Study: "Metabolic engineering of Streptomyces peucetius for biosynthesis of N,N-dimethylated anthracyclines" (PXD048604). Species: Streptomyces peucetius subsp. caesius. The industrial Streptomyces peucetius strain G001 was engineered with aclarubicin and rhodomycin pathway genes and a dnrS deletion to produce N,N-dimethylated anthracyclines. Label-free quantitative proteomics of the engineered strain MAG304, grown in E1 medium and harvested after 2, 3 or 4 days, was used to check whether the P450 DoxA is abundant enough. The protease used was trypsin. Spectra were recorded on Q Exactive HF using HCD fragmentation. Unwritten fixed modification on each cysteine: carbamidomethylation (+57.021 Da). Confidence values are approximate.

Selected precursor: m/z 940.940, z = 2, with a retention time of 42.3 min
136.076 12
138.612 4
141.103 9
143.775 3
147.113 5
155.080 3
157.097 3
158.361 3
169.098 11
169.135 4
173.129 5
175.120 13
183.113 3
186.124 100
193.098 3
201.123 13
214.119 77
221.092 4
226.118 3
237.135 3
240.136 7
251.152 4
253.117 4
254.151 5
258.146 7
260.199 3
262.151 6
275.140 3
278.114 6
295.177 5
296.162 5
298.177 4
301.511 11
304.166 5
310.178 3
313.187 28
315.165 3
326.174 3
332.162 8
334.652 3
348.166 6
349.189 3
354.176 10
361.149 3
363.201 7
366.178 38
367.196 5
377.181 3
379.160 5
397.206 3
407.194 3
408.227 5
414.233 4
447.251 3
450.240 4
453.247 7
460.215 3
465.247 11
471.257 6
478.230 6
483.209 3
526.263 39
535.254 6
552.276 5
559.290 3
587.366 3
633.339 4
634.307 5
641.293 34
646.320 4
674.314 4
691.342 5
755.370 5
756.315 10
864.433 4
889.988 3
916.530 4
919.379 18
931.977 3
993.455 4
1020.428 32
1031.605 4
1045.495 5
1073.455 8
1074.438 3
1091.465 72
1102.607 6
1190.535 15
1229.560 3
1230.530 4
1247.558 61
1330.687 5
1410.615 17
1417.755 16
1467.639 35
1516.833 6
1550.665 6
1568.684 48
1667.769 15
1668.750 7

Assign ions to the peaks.
m/z 175.120: y1 +R
m/z 262.151: y2 +S
m/z 363.201: y3 +T
m/z 526.263: y4 +Y
m/z 641.293: y5 +D
m/z 756.315: y6 +D
m/z 919.379: y7 +Y
m/z 1020.428: y8 +T
m/z 1091.465: y9 +A
m/z 1190.535: y10 +V
m/z 1247.558: y11 +G
m/z 1410.615: y12 +Y
m/z 1467.639: y13 +G
m/z 1568.684: y14 +T
m/z 1667.769: y15 +V
m/z 214.119: b2 +NV
m/z 313.187: b3 +V
m/z 414.233: b4 +T
m/z 471.257: b5 +G
m/z 691.342: b7 +YG
m/z 1073.455: y9-18
m/z 1074.438: y9-17
m/z 1230.530: y11-17
m/z 1550.665: y14-18
m/z 295.177: b3-18
m/z 296.162: b3-17
m/z 397.206: b4-17
m/z 453.247: b5-18
m/z 674.314: b7-17
m/z 186.124: a2
m/z 157.097: internal GV
m/z 173.129: internal VT-28
m/z 183.113: internal VT-18
m/z 193.098: internal GY-28
m/z 201.123: internal VT
m/z 221.092: internal GY
m/z 240.136: internal VTG-18
m/z 258.146: internal VTG
m/z 278.114: internal GYG
m/z 377.181: internal GYGV
m/z 379.160: internal TGYG
m/z 136.076: immonium Y

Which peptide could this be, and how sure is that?
#1 NVVTGYGVATYDDYTSR | secure
Likely interfering peptide: DLHVSVEADNATKEILK/2 at m/z 941.50, with y1 147.113, y2 260.199, b3 366.178, b4 465.247, b5 552.276, y10 1102.607, y13 1417.755, y14 1516.833